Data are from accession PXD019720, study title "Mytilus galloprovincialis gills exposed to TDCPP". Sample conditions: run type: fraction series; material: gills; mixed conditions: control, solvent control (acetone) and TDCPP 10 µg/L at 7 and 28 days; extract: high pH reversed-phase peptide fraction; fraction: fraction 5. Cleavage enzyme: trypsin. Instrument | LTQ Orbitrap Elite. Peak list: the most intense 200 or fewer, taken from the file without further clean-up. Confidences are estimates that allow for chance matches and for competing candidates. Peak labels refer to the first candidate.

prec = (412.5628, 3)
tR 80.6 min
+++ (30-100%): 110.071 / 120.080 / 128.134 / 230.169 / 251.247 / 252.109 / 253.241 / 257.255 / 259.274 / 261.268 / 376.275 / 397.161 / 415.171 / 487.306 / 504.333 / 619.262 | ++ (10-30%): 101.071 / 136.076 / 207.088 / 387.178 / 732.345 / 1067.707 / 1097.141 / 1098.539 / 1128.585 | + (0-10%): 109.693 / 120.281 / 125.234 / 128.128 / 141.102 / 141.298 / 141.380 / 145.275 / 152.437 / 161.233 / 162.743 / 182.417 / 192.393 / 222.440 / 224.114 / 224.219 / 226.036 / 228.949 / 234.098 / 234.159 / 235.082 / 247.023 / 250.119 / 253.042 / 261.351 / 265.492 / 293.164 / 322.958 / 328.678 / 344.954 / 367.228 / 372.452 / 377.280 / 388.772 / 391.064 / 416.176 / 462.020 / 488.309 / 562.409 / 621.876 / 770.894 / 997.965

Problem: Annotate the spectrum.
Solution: 376.275 [y1]; 120.080 [immonium F]; 110.071 [immonium H]; 504.333 [y2]; 252.109 [b2]; 487.306 [y2-NH3]; 128.134 [tag reporter]; 415.171 [b3]; 397.161 [b3-H2O]; 230.169 [tag ion]; 619.262 [b5]; 732.345 [b6]; 101.071 [immonium Q]; 387.178 [a3]; 136.076 [immonium Y]; 235.082 [b2-NH3]; 234.098 [b2-H2O]; 224.114 [a2]; 128.128 [tag reporter]; 416.176 [b3+i]; 377.280 [y1+i]; 488.309 [y2-NH3+i]

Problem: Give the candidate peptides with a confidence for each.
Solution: HNYFGLQK(tmt), 0.99